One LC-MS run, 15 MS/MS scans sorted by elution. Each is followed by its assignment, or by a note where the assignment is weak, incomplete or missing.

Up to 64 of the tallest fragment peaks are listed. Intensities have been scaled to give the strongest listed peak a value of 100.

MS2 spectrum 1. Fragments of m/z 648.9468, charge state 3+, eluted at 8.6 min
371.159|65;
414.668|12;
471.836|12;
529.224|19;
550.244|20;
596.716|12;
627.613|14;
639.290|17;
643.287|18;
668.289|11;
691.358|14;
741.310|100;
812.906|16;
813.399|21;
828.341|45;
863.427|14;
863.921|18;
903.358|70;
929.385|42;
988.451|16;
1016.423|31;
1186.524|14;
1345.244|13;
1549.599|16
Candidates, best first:
1) TGYHSQDGGITSPDGHC(cam)R 90%
Protein's organism: Myxococcus xanthus
Explained peaks:
y6: 741.310
b9: 903.358
y6²⁺: 371.159
y7: 828.341
y8: 929.385
b10: 1016.423
y10²⁺: 550.244
y4: 529.224
b12-H2O: 1186.524
y7²⁺: 414.668

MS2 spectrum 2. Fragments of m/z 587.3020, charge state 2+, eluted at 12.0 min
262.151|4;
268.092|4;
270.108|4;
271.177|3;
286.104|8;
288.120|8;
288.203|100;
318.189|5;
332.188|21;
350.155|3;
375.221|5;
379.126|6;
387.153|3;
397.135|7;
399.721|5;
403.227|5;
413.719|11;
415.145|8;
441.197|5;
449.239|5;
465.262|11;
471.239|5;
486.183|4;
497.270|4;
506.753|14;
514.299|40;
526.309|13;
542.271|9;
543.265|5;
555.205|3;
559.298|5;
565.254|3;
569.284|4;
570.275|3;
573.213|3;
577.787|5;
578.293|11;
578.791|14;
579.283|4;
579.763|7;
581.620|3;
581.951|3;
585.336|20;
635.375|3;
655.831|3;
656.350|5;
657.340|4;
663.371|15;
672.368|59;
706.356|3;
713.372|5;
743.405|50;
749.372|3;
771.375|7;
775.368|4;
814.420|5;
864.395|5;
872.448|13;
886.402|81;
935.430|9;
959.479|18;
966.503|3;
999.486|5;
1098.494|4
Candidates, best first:
1) SGNQLRDDLR 90%
Protein's organism: Myxococcus xanthus
Explained peaks:
y2: 288.203
b8: 886.402
precursor-NH3²⁺: 578.791
precursor-H2O²⁺: 578.293
b7: 771.375
b6: 656.350
b9: 999.486
y3: 403.227
y2-NH3: 271.177
Likely co-fragmented peptide: RQLQHYADALNTHHG (3+), giving y3 350.155, b4 526.309, b5 663.371, y7 749.372, y8 864.395, y9 935.430, y10 1098.494

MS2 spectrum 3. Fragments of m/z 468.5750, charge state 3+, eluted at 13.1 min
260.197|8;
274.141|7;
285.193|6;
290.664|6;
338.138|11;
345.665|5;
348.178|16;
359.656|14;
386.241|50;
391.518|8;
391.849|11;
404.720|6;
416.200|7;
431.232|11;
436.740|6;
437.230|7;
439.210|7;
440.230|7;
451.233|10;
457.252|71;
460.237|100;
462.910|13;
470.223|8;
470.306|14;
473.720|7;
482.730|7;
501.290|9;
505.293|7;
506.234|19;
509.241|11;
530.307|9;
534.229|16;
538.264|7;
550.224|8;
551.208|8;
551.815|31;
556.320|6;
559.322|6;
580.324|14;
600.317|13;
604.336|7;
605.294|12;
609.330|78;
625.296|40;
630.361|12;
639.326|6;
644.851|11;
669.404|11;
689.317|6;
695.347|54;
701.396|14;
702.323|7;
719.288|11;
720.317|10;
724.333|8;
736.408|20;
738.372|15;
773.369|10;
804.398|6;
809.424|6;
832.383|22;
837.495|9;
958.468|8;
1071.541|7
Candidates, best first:
1) DADTLRGENATLK 90%
Protein's organism: Myxococcus xanthus
Explained peaks:
y11²⁺: 609.330
y10²⁺: 551.815
y11-H2O²⁺: 600.317
y12²⁺: 644.851
y9²⁺: 501.290
y2: 260.197
Likely co-fragmented peptide: QAAC(cam)HPALVPGQR (3+), giving y4 457.252, y5 556.320, y6 669.404, y8 837.495

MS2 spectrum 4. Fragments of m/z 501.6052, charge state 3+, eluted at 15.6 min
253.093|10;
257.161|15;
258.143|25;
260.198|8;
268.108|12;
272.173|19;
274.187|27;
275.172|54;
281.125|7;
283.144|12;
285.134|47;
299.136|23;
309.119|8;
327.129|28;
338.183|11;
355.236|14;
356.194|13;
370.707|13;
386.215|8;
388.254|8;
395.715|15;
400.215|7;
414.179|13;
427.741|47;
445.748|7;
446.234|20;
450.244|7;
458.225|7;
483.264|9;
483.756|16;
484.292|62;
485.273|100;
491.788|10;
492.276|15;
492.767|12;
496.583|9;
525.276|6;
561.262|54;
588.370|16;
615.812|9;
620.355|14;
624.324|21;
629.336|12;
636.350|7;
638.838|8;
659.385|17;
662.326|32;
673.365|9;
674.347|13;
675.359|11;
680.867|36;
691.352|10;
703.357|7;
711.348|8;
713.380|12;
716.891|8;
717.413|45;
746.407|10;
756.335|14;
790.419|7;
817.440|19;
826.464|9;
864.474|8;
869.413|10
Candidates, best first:
1) AALMRDPQSTTALK 90%
Protein's organism: Myxococcus xanthus
Explained peaks:
y12²⁺: 680.867
y11²⁺: 624.324
y6: 620.355
y11-NH3²⁺: 615.812
y2: 260.198

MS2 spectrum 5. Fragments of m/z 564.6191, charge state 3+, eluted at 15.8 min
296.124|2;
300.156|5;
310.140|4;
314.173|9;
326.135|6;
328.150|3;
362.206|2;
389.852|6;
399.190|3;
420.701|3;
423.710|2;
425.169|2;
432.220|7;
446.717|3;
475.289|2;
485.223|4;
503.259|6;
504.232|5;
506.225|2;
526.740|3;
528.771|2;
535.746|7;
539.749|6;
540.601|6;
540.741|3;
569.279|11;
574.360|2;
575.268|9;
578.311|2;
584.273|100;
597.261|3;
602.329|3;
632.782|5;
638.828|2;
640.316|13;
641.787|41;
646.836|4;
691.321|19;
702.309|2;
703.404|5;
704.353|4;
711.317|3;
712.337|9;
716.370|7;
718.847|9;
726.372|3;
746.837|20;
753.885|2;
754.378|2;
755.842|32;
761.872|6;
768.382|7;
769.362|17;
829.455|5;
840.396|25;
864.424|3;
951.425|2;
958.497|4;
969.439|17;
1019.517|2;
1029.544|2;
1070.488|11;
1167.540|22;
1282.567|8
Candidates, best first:
1) GVVC(cam)EKC(cam)GVEVIQSK 90%
Protein's organism: Myxococcus xanthus
Explained peaks:
y12²⁺: 718.847
y13²⁺: 768.382
y6: 703.404
y5: 574.360
y4: 475.289
y11²⁺: 638.828
y3: 362.206
y9: 1019.517

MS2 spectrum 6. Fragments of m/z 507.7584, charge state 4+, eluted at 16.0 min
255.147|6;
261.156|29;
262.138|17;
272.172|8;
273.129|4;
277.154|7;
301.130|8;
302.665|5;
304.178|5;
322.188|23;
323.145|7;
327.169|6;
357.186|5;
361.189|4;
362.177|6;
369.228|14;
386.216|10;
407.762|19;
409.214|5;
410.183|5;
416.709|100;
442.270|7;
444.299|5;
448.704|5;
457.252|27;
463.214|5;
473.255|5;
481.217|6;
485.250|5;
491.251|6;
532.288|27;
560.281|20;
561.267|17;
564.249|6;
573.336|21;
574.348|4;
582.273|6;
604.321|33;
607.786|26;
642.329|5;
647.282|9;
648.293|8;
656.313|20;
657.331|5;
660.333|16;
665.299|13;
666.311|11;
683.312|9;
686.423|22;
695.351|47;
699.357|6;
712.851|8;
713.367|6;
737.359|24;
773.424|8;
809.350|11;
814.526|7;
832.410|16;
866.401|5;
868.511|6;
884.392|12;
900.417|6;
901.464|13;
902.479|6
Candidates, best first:
1) LNEKREEEGEPLFANPR 90%
Protein's organism: Myxococcus xanthus
Explained peaks:
y5: 604.321
y4: 457.252
b10²⁺: 607.786
b11²⁺: 656.313
y3: 386.216
b12²⁺: 712.851
y2: 272.172
y2-NH3: 255.147
y5²⁺: 302.665

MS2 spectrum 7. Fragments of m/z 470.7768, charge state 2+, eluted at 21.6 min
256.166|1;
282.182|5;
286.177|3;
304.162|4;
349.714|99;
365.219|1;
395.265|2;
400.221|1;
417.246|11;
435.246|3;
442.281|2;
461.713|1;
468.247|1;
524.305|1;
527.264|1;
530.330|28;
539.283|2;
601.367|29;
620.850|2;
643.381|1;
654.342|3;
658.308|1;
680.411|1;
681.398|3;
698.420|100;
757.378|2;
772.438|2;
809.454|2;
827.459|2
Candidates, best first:
1) LEPALLER 99%
Protein's organism: Myxococcus xanthus
Explained peaks:
y6: 698.420
y6²⁺: 349.714
y5: 601.367
y4: 530.330
y3: 417.246
internal PAL: 282.182
y2: 304.162
y6-NH3: 681.398
y7-H2O: 809.454
y7: 827.459
internal PALL: 395.265
b5: 524.305
y3-NH3: 400.221
y6-H2O: 680.411

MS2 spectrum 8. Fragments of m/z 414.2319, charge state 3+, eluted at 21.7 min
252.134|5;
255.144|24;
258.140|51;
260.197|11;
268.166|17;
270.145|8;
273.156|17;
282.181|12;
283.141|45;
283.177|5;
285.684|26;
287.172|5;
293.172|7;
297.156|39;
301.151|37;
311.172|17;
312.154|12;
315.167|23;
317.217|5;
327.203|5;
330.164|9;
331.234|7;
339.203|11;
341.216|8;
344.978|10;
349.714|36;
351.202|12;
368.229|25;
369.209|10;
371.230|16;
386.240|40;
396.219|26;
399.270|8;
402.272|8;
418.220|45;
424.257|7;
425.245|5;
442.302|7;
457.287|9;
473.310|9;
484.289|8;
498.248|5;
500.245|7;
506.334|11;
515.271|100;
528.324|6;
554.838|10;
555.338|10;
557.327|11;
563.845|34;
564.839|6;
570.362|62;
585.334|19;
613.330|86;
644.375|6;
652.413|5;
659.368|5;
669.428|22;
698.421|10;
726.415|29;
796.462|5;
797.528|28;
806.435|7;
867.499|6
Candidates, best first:
1) LVRDELPWGR 90%
Protein's organism: Myxococcus xanthus
Explained peaks:
y4: 515.271
b5: 613.330
y4²⁺: 258.140
y3: 418.220
b6: 726.415
a5: 585.334
a6: 698.421
b4: 484.289
b7-NH3: 806.435
internal VRDE: 500.245
y4-NH3: 498.248
Likely co-fragmented peptide: IDTIKVPAAALK (3+), giving y2 260.197, b3 330.164, y3 331.234, y4 402.272, y5 473.310, y6 570.362, y7 669.428, y8 797.528

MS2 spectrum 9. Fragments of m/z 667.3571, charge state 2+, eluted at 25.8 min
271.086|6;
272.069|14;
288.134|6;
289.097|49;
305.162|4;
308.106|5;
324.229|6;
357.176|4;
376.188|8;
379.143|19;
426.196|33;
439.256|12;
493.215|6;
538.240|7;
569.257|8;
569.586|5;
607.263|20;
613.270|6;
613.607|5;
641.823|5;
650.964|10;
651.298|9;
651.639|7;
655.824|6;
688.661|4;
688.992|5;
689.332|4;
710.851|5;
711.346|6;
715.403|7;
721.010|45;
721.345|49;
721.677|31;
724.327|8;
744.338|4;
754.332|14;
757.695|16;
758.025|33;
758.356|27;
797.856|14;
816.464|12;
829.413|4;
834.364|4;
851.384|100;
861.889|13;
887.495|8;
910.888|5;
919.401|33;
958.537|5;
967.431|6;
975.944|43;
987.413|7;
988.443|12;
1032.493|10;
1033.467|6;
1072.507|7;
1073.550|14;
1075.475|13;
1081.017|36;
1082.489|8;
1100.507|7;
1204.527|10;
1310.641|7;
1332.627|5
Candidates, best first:
1) LFDAATGALVAER 90%
Protein's organism: Myxococcus xanthus
Explained peaks:
y11: 1073.550
y8: 816.464
y9: 887.495
b3: 376.188
y7: 715.403
y10: 958.537
Likely co-fragmented peptide: AFC(cam)QPIIDQFDKESHPFNC(cam)SAR (4+), giving b3 379.143, y4 493.215, y5 607.263, y6 754.332, y7 851.384, y8 988.443, y9 1075.475

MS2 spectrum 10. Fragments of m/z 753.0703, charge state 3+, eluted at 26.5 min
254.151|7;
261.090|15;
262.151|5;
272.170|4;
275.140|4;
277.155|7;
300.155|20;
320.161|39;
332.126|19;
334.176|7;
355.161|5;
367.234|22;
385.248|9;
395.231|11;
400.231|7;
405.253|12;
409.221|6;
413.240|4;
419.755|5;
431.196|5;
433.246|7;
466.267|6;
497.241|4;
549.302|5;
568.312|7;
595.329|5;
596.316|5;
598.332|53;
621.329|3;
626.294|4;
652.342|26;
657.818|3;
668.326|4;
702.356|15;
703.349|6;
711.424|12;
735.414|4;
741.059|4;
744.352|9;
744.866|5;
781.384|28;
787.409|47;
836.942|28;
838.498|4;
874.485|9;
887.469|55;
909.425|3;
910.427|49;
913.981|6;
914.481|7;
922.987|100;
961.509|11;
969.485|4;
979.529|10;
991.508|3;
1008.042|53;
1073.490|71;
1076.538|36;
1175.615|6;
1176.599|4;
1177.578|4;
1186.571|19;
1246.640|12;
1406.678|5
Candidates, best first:
1) ELGIATVAVYSEADRSALHVR 90%
Protein's organism: Myxococcus xanthus
Explained peaks:
y17²⁺: 922.987
y16²⁺: 887.469
y19²⁺: 1008.042
y14²⁺: 787.409
y15²⁺: 836.942
b3: 300.155
y12²⁺: 702.356
b4-H2O: 395.231
y18²⁺: 979.529
a4: 385.248
y17-NH3²⁺: 914.481
internal AVY: 334.176
y17-H2O²⁺: 913.981
b5-H2O: 466.267
y7²⁺: 419.755
y7: 838.498
b4: 413.240
Likely co-fragmented peptide: VGYLYEEGSVFSR (2+), giving y2 262.151, b3 320.161, y3 409.221, b4 433.246, y6 652.342, y7 781.384, y8 910.427, y9 1073.490, y10 1186.571

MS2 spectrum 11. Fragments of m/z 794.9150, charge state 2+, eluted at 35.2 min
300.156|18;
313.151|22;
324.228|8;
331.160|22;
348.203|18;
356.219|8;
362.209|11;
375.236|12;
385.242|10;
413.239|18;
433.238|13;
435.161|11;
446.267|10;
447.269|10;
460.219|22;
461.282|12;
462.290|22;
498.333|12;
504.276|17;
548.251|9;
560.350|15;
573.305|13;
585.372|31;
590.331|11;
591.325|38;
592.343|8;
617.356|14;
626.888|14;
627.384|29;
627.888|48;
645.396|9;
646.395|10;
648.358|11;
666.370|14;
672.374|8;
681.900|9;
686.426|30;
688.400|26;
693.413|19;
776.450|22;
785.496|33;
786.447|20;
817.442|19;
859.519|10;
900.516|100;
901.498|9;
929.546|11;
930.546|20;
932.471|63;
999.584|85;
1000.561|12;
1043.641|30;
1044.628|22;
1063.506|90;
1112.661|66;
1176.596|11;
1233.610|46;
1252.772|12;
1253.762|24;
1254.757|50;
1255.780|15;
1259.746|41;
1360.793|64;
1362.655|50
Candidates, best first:
1) LLEGLMDEAIEVTR 99%
Protein's organism: Myxococcus xanthus
Explained peaks:
y9: 1063.506
y8: 932.471
y12: 1362.655
y11: 1233.610
y6: 688.400
y7: 817.442
b4: 413.239
internal LEG: 300.156
y4: 504.276
y5: 617.356
y3: 375.236
y10: 1176.596
a4: 385.242
b3: 356.219
Likely co-fragmented peptide: TQTFLVDVTPLSLR (2+), giving b3 331.160, y5 585.372, y8 900.516, y9 999.584, y10 1112.661

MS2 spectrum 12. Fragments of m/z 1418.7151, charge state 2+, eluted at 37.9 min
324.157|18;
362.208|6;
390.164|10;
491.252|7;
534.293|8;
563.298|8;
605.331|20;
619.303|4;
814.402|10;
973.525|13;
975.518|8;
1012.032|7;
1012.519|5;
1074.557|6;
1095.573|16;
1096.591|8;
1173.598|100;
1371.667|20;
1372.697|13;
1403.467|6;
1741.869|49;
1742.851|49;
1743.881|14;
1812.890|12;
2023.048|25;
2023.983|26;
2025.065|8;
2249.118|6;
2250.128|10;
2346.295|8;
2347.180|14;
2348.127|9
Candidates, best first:
1) VVYEPPEPLAPLC(cam)PEATPEAISAVMR 90%
Protein's organism: Myxococcus xanthus
Explained peaks:
y22²⁺: 1173.598
y16: 1741.869
y19: 2023.048
y13: 1371.667
internal PPEPLA: 605.331
internal EPP: 324.157
b10: 1095.573
y9: 973.525
y17: 1812.890
y21+i: 2250.128
b7: 814.402
internal YEP: 390.164
internal PPEPL: 534.293
y5: 563.298
b4: 491.252
y19²⁺: 1012.032
y10: 1074.557
y21: 2249.118
b3: 362.208

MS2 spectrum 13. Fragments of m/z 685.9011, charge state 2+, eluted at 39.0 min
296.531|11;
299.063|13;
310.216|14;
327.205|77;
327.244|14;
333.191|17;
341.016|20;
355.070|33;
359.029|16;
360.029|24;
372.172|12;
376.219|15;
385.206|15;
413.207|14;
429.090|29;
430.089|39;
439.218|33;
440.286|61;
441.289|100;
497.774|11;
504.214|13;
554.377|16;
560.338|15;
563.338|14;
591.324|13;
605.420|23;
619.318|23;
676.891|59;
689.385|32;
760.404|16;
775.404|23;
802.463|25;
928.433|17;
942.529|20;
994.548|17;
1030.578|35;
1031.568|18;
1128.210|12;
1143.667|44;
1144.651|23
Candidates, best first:
1) QVLDLLEALTQK 99%
Protein's organism: Myxococcus xanthus
Explained peaks:
precursor-H2O²⁺: 676.891
y10: 1143.667
y9: 1030.578
b4-NH3: 439.218
y6: 689.385
y7: 802.463
y5: 560.338
y3: 376.219
y10-H2O²⁺: 563.338

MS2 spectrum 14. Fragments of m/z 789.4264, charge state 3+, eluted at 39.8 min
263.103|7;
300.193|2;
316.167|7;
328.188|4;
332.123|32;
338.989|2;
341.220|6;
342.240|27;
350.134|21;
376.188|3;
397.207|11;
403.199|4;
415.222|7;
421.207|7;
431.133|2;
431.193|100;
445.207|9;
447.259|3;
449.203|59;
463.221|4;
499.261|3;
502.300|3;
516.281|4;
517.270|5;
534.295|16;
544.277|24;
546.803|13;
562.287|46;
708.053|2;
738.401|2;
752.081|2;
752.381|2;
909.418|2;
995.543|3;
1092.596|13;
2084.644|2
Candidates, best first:
1) LLGFAIFSPAEQPPDEVLTPPK 60%
Explained peaks:
y10: 1092.596
y10²⁺: 546.803
y3: 341.220
b5: 502.300
y9: 995.543

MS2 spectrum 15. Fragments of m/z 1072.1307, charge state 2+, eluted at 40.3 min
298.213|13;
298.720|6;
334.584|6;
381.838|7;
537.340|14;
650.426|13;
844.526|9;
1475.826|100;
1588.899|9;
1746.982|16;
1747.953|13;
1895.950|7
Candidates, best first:
1) AILVGTLPYNSAVLTQTLLR 90%
Protein's organism: Myxococcus xanthus
Explained peaks:
y13: 1475.826
y16: 1746.982
b6-H2O: 537.340
b7-H2O: 650.426
b3: 298.213
y7: 844.526
y14: 1588.899

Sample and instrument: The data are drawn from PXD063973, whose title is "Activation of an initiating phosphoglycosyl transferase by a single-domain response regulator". The sample was sourced from Myxococcus xanthus DK 1622. Peptides were generated by digestion with trypsin. MS instrument: Orbitrap Exploris 480 | fragmentation: HCD.